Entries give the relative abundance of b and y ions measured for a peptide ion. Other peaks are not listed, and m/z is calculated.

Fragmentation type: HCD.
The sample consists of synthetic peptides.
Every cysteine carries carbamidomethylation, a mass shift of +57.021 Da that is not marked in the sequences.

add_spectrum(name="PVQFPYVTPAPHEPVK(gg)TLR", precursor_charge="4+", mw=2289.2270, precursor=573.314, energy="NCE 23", x=[197.128, 325.187, 414.259, 453.589, 472.255, 487.272, 547.309, 569.308, 595.836, 607.000, 631.354, 679.881, 730.404, 732.372, 779.939, 827.510, 831.440, 861.470, 932.488], int=[2, 3, 2, 18, 10, 12, 2, 19, 18, 1, 4, 100, 44, 30, 12, 4, 18, 2, 3], annotation=["b2", "b3", "y6++", "y11+++", "b4", "y12+++", "y8++", "b5", "y9++", "y15+++", "y10++", "y11++", "y12++", "b6", "y13++", "y6", "b7", "y14++", "b8"])

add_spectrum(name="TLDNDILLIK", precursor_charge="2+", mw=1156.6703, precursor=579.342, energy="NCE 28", x=[147.113, 215.139, 260.197, 330.166, 373.281, 486.365, 528.819, 559.236, 599.449, 714.476, 828.519, 943.546, 1056.630], int=[16, 61, 14, 12, 14, 10, 8, 2, 8, 6, 14, 100, 4], annotation=["y1", "b2", "y2", "b3", "y3", "y4", "y9++", "b5", "y5", "y6", "y7", "y8", "y9"])

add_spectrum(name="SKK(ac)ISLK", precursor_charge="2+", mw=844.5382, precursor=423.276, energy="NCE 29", x=[147.113, 216.134, 260.197, 347.229, 379.760, 386.240, 460.313, 499.324, 586.356, 630.419, 699.440], int=[93, 39, 15, 39, 27, 21, 27, 14, 18, 100, 16], annotation=["y1", "b2", "y2", "y3", "y6++", "b3", "y4", "b4", "b5", "y5", "b6"])

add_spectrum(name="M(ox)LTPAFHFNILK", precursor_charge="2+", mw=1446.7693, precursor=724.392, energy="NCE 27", x=[147.113, 260.197, 261.127, 362.174, 373.281, 487.324, 530.264, 538.255, 543.808, 594.332, 634.392, 677.333, 771.451, 814.392, 918.520, 961.460, 989.557, 1075.503, 1086.609, 1187.657, 1300.741, 1301.671], int=[7, 8, 78, 42, 2, 3, 2, 4, 29, 25, 6, 2, 9, 2, 8, 1, 5, 3, 100, 21, 2, 5], annotation=["y1", "y2", "b2", "b3", "y3", "y4", "b5", "b9++", "y9++", "y10++", "y5", "b6", "y6", "b7", "y7", "b8", "y8", "b9", "y9", "y10", "y11", "b11"])

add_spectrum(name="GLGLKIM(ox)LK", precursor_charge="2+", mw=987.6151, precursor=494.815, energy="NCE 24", x=[147.113, 171.113, 228.134, 260.197, 324.709, 341.218, 365.220, 381.251, 407.232, 409.762, 466.304, 469.313, 520.316, 582.397, 648.411, 729.433, 761.495, 818.517, 842.517], int=[20, 20, 26, 10, 4, 14, 4, 8, 8, 100, 16, 3, 33, 6, 43, 9, 8, 45, 15], annotation=["y1", "b2", "b3", "y2", "y5++", "b4", "b7++", "y6++", "y3", "y7++", "y8++", "b5", "y4", "b6", "y5", "b7", "y6", "y7", "b8"])

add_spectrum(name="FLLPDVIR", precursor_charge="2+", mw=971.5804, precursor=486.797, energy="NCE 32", x=[175.119, 261.160, 300.179, 356.721, 387.271, 502.298, 599.351, 712.435, 825.519], int=[7, 49, 23, 2, 19, 9, 100, 47, 6], annotation=["y1", "b2", "y5++", "y6++", "y3", "y4", "y5", "y6", "y7"])

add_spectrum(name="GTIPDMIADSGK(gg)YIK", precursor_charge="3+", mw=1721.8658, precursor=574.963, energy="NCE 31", x=[147.113, 159.076, 260.197, 405.229, 423.260, 462.743, 498.261, 554.803, 615.281, 620.324, 665.398, 677.837, 722.420, 726.364, 782.906, 809.452, 924.479, 995.516, 1108.600, 1239.640, 1354.667], int=[17, 6, 8, 3, 7, 2, 4, 2, 2, 5, 2, 3, 12, 100, 15, 25, 33, 66, 20, 9, 6], annotation=["y1", "b2", "y2", "y6++", "y3", "y7++", "y8++", "y9++", "b6", "y10++", "y4", "y11++", "y5", "y12++", "y13++", "y6", "y7", "y8", "y9", "y10", "y11"])

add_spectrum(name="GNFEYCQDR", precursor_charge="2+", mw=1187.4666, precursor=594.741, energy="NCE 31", x=[172.072, 175.119, 290.146, 319.140, 371.153, 418.204, 448.183, 509.208, 566.230, 578.235, 741.298, 870.341, 1017.409], int=[31, 14, 6, 13, 5, 13, 3, 4, 1, 47, 100, 47, 19], annotation=["b2", "y1", "y2", "b3", "y5++", "y3", "b4", "y7++", "y8++", "y4", "y5", "y6", "y7"])

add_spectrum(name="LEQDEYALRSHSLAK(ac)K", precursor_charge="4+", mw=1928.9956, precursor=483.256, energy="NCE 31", x=[147.113, 159.113, 243.134, 317.218, 363.219, 371.193, 384.900, 388.255, 439.254, 482.268, 484.785, 486.219, 501.340, 520.611, 541.327, 563.297, 576.846, 588.372, 595.304, 606.311, 615.262, 658.378, 722.899, 725.430, 780.412, 812.462, 844.442], int=[15, 1, 42, 30, 4, 2, 4, 33, 14, 7, 18, 2, 17, 18, 39, 10, 100, 40, 14, 5, 3, 81, 45, 4, 68, 6, 3], annotation=["y1", "y2++", "b2", "y2", "y6++", "b3", "y10+++", "y3", "y11+++", "y12+++", "y8++", "b4", "y4", "y13+++", "y9++", "y14+++", "y10++", "y5", "b15+++", "y15+++", "b5", "y11++", "y12++", "y6", "y13++", "y7", "y14++"])

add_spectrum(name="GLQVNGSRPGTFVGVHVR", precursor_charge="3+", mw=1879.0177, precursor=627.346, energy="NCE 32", x=[171.113, 175.119, 274.187, 284.172, 299.171, 333.706, 398.240, 411.246, 510.315, 567.336, 612.852, 656.368, 666.405, 684.878, 741.900, 791.434, 812.437, 813.473, 855.463, 1068.595], int=[16, 9, 1, 2, 27, 3, 2, 3, 2, 13, 2, 5, 5, 30, 100, 80, 1, 2, 26, 7], annotation=["b2", "y1", "y2", "y5++", "b3", "y6++", "b4", "y3", "y4", "y5", "y11++", "y12++", "y6", "y13++", "y14++", "y15++", "b8", "y7", "y16++", "y10"])

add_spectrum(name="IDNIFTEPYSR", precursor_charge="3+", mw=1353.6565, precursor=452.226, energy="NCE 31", x=[175.119, 229.118, 261.637, 343.161, 425.214, 456.245, 522.267, 603.314, 651.310, 704.361, 752.357, 899.426], int=[4, 6, 44, 36, 31, 11, 100, 3, 5, 2, 6, 1], annotation=["y1", "b2", "y4++", "b3", "y3", "b4", "y4", "b5", "y5", "b6", "y6", "y7"])

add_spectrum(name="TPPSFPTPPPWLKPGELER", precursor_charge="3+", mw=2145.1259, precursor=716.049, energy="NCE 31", x=[175.119, 199.108, 296.160, 304.162, 350.685, 383.193, 414.732, 417.246, 530.261, 546.288, 603.310, 612.840, 627.314, 661.367, 700.362, 709.893, 728.361, 760.417, 808.943, 828.457, 882.478, 922.467, 925.994, 941.541, 974.520, 986.514, 1127.621, 1205.599, 1224.674, 1321.726, 1418.779, 1519.827, 1616.880], int=[10, 26, 5, 2, 3, 5, 5, 4, 11, 1, 5, 12, 5, 34, 63, 100, 5, 5, 17, 13, 7, 4, 3, 7, 26, 3, 2, 2, 11, 10, 11, 2, 3], annotation=["y1", "b2", "b3", "y2", "y6++", "b4", "y7++", "y3", "b5", "y4", "y5", "y10++", "b6", "y11++", "y6", "y12++", "b7", "y13++", "y14++", "y7", "y15++", "b9", "y16++", "y8", "y17++", "b18++", "y9", "b11", "y10", "y11", "y12", "y13", "y14"])

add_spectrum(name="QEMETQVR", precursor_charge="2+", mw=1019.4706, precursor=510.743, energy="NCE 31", x=[175.119, 258.108, 274.187, 382.192, 389.149, 402.246, 503.294, 632.336, 763.377, 846.366, 892.419], int=[24, 11, 18, 4, 1, 23, 91, 76, 100, 1, 13], annotation=["y1", "b2", "y2", "y6++", "b3", "y3", "y4", "y5", "y6", "b7", "y7"])